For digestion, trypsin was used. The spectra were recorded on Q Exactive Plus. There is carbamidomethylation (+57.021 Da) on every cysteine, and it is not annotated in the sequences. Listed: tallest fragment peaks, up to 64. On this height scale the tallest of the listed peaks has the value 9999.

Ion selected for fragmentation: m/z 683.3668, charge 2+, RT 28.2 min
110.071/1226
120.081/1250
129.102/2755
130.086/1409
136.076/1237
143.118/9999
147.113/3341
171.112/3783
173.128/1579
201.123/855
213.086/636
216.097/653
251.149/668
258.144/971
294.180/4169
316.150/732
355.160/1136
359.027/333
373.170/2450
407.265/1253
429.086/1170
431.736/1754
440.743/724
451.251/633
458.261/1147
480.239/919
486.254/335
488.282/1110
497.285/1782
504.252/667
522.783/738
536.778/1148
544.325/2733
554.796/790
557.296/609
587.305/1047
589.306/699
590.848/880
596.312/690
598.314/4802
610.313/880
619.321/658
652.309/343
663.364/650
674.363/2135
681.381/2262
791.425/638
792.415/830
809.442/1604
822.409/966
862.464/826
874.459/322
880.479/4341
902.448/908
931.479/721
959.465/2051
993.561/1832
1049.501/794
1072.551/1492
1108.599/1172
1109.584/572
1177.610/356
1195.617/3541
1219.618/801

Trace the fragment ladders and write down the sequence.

The precursor appears at m/z 683.3668 with charge 2+; its neutral mass is 1364.719 Da.

The y series goes from the C-terminus, and its starting value is water plus a proton (19.018):
y1 147.113: +128.095 = K
y2 294.180: +147.067 = F
y3 407.265: +113.085 = L/I
y4 544.325: +137.060 = H
y5 681.381: +137.056 = H
y6 809.442: +128.061 = Q
y7 880.479: +71.037 = A
y8 993.561: +113.082 = L/I
y9 1108.599: +115.038 = D
y10 1195.617: +87.018 = S
How far from the last y ion to MH+? 170.11 = perhaps A + V, or G + L/I (order unknown)

We read the b series from the N-terminus, starting from a proton (1.007):
b2 171.112: +170.105 = perhaps A + V, or G + L/I (order unknown)
b3 258.144: +87.032 = S
b4 373.170: +115.026 = D
b5 486.254: +113.084 = L/I
b6 557.296: +71.042 = A
b8 822.409: +265.113 = perhaps H + Q (order unknown)
b9 959.465: +137.056 = H
b10 1072.551: +113.086 = L/I
b11 1219.618: +147.067 = F
End of the b ladder to MH+ - H2O: 128.10 = K

These singly charged ions give only part of the sequence: <gap 170.105>SDLAQHHLFK. L is written for L/I.

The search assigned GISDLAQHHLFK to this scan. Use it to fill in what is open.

170.105 Da is GI, whose residues add up to 170.106.
Its calculated mass is 1364.720 Da, and the precursor gives 1364.719.

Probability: 99%
Assigned peaks: 110.07 is imm(H), 120.08 is imm(F), 129.10 is y1-H2O, 130.09 is y1-NH3, 143.12 is a2, 147.11 is y1, 171.11 is b2, 173.13 is internal IS-CO, 201.12 is internal IS, 251.15 is internal HL, 258.14 is b3, 294.18 is y2, 316.15 is internal ISD, 355.16 is b4-H2O, 373.17 is b4, 407.27 is y3, 440.74 is y7²⁺, 458.26 is a5, 480.24 is b9²⁺, 486.25 is b5, 497.29 is y8²⁺, 536.78 is b10²⁺, 544.33 is y4, 554.80 is y9²⁺, 557.30 is b6, 589.31 is y10-H2O²⁺, 598.31 is y10²⁺, 610.31 is b11²⁺, 674.36 is parent-H2O²⁺, 681.38 is y5, 792.42 is y6-NH3, 809.44 is y6, 822.41 is b8, 880.48 is y7, 959.47 is b9, 993.56 is y8, 1072.55 is b10, 1108.60 is y9, 1177.61 is y10-H2O, 1195.62 is y10, 1219.62 is b11